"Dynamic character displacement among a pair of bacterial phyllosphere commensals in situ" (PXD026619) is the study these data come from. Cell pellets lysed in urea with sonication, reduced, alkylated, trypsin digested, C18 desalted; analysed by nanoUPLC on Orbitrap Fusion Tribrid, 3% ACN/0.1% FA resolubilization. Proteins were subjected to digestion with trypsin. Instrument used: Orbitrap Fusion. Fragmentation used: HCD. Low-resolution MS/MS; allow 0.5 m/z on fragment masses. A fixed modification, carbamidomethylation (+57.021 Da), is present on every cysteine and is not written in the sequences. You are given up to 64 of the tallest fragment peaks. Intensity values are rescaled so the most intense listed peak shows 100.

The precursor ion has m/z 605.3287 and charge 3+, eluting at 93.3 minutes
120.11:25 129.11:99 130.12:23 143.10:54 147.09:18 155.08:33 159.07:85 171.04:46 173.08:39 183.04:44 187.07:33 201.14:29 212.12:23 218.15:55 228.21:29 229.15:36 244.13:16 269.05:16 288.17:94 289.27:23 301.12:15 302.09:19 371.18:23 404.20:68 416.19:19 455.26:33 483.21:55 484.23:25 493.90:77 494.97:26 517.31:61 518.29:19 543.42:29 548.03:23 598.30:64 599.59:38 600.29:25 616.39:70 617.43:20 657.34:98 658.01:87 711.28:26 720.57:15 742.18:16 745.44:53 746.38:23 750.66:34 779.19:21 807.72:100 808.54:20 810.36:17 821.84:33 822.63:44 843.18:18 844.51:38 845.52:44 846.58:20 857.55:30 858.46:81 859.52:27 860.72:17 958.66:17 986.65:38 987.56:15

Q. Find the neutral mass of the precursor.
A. By the relation M = (m/z − 1.00728) × 3, M is 1812.964 Da.

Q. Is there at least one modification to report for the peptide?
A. The answer is no.

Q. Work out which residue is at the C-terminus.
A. That is lysine (K).

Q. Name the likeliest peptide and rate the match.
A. EAGGWDLVKLEVLGEAK
Probability correct: 99%

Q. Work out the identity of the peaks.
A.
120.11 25 ?
129.11 99 y1-18
130.12 23 ?
143.10 54 ?
147.09 18 y1
155.08 33 ?
159.07 85 imm W
171.04 46 ?
173.08 39 a2
183.04 44 ?
187.07 33 ?
201.14 29 b2
212.12 23 ?
218.15 55 y2
228.21 29 ?
229.15 36 ?
244.13 16 ?
269.05 16 ?
288.17 94 ?
289.27 23 ?
301.12 15 ?
302.09 19 ?
371.18 23 ?
404.20 68 y4
416.19 19 ?
455.26 33 ?
483.21 55 b5-18
484.23 25 ?
493.90 77 y9^2+
494.97 26 ?
517.31 61 y5
518.29 19 y5 isotope
543.42 29 y10^2+
548.03 23 ?
598.30 64 ?
599.59 38 ?
600.29 25 b11^2+ or y11^2+
616.39 70 y6
617.43 20 y6 isotope
657.34 98 y12^2+
658.01 87 ?
711.28 26 b7-18
720.57 15 ?
742.18 16 ?
745.44 53 y7
746.38 23 y7 isotope
750.66 34 y13^2+
779.19 21 y14^2+
807.72 100 y15^2+
808.54 20 ?
810.36 17 b8-18
821.84 33 ?
822.63 44 ?
843.18 18 y16^2+
844.51 38 ?
845.52 44 ?
846.58 20 ?
857.55 30 ?
858.46 81 y8
859.52 27 y8 isotope
860.72 17 ?
958.66 17 ?
986.65 38 y9
987.56 15 y9 isotope

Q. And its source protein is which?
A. Thiazole synthase (thiS, A0A7Y7UQH6, Sphingomonas sanguinis), residues 171 to 187 (shared; other genes: 1).

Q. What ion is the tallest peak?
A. At m/z 807.72 the ion is y15^2+, which denotes the last 15 residues (GGWDLVKLEVLGEAK), charge 2+.